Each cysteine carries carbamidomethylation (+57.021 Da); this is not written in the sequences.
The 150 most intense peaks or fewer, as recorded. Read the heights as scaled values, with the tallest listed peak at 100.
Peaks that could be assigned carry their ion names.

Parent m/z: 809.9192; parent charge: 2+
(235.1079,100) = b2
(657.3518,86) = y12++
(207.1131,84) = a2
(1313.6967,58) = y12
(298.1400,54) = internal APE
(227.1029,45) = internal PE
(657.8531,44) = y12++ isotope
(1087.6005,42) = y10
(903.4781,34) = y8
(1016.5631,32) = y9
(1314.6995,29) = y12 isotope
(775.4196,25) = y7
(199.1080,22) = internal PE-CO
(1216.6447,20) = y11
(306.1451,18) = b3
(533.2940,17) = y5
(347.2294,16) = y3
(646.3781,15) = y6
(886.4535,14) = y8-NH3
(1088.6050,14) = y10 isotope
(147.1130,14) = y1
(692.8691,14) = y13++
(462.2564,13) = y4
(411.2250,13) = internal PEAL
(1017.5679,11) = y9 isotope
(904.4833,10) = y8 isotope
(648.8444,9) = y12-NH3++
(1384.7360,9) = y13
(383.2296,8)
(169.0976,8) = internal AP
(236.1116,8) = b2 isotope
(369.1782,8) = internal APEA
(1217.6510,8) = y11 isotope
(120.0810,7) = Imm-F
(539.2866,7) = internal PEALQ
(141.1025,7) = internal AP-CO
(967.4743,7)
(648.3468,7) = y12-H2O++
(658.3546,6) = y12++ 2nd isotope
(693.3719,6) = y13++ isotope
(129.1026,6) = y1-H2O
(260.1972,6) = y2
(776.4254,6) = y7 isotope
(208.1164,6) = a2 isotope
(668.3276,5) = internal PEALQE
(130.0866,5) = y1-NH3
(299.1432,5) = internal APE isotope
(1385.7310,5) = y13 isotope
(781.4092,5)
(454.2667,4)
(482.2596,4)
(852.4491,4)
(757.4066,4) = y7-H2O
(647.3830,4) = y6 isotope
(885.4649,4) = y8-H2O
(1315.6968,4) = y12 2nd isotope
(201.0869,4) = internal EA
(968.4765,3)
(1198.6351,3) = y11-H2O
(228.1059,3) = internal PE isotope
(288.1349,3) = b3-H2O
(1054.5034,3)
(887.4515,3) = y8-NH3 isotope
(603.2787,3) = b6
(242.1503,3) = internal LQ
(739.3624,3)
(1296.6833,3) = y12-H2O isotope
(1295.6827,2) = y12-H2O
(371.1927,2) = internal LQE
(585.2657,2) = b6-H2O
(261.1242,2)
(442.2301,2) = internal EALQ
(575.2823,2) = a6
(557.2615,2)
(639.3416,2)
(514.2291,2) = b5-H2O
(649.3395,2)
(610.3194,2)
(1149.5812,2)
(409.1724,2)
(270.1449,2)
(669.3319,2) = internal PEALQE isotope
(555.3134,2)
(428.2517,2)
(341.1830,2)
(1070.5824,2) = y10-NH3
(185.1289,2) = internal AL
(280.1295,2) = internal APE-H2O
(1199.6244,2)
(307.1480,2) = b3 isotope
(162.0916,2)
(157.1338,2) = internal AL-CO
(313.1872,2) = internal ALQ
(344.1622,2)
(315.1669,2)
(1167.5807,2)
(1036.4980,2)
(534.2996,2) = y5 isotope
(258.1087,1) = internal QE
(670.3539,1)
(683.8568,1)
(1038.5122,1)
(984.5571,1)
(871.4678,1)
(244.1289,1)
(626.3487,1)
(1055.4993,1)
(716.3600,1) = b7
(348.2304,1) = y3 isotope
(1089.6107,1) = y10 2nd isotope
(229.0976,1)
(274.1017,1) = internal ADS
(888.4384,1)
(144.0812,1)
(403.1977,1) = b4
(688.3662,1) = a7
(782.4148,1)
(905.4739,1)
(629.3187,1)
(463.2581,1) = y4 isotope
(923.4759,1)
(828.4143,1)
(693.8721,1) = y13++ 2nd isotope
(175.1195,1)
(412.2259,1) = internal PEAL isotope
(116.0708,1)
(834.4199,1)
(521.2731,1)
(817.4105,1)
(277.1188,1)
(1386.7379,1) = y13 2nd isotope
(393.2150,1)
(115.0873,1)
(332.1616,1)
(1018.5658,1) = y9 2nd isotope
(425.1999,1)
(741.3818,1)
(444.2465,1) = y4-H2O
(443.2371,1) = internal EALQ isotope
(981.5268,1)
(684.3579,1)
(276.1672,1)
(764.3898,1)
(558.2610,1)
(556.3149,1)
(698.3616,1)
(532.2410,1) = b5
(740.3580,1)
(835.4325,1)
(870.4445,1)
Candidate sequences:
* SFAPEALQELADSLK (prob. 99%)
Mods: none
Theoretical neutral mass: 1617.8250 Da
Matched intensity: 91%
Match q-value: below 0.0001
Protein match: ParB-like partition protein (Pden_0007, A1AXY0)
Protein positions: 51-65
Protein's organism: Paracoccus denitrificans
Stretches of unproven order: S1-F2

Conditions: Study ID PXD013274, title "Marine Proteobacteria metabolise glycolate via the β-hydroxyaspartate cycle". The sample originates from Paracoccus denitrificans PD1222. Conditions of this sample: strain: PD1222; material: cells; time: mid-exponential phase; extract: SDS lysate, tryptic peptides (SP3). The proteins were cleaved with trypsin. The mass spectrometer was Q Exactive.